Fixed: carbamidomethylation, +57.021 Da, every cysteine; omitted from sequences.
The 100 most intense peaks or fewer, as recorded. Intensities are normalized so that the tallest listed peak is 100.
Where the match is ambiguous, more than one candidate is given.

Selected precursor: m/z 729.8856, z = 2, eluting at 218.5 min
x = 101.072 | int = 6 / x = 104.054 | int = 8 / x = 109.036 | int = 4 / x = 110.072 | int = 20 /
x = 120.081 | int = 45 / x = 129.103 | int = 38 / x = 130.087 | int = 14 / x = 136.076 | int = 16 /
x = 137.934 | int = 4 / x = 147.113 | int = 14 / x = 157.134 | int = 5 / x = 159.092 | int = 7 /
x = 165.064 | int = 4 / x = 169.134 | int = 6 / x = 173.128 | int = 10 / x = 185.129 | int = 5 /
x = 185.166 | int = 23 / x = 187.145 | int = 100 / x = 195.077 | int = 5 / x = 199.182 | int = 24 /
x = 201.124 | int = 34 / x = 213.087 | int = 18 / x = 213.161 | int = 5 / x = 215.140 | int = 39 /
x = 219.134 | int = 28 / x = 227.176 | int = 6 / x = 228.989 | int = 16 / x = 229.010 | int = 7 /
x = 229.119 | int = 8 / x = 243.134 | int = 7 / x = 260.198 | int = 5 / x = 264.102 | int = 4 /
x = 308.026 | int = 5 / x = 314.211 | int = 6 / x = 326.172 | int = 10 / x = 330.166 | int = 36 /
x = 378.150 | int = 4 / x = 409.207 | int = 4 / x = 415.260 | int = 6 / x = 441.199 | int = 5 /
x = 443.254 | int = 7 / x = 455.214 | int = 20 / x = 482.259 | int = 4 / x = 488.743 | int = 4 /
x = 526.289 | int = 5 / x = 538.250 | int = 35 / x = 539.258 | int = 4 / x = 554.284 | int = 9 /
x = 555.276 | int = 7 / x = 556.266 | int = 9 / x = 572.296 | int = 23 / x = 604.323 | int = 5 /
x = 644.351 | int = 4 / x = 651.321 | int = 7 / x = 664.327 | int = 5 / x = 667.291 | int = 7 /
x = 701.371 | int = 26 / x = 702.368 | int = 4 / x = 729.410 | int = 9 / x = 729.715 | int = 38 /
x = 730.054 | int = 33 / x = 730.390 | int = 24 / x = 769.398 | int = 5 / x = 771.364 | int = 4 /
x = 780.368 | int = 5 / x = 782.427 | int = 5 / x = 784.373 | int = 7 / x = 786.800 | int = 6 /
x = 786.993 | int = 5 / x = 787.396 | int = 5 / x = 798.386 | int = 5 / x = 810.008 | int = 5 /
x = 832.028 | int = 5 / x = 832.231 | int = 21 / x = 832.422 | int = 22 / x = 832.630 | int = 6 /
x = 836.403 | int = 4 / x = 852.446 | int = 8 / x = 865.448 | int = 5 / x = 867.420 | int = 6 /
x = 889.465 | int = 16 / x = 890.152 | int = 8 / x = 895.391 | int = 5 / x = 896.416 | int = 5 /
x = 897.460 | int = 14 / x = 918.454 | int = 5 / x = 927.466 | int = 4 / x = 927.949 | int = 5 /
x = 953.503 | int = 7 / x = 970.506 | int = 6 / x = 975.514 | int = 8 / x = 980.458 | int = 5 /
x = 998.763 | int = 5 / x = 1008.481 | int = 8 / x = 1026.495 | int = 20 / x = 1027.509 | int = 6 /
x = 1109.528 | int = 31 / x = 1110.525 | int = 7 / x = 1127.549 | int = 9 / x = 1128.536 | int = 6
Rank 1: TIDIEPDIETLLS, 0.99
Explained intensity: 35% | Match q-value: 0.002 | Taxon: Mus musculus
Assignments:
187.145 → a2
201.124 → y2-H2O
215.140 → b2
219.134 → y2
314.211 → y3-H2O
326.172 → int. PDI
330.166 → b3
415.260 → y4-H2O
443.254 → b4
455.214 → int. DIEP
554.284 → b5-H2O
556.266 → int. PDIET
572.296 → b5
784.373 → b7
897.460 → b8
1008.481 → b9-H2O
1026.495 → b9
1109.528 → b10-H2O
1110.525 → b10-H2O 13C
1127.549 → b10

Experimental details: organism=Mus musculus. Sample details: material: primary hepatocytes; genotype: liver-specific Cluh knockout. Cleaved with trypsin. Fragmentation by HCD; spectra measured on Q Exactive.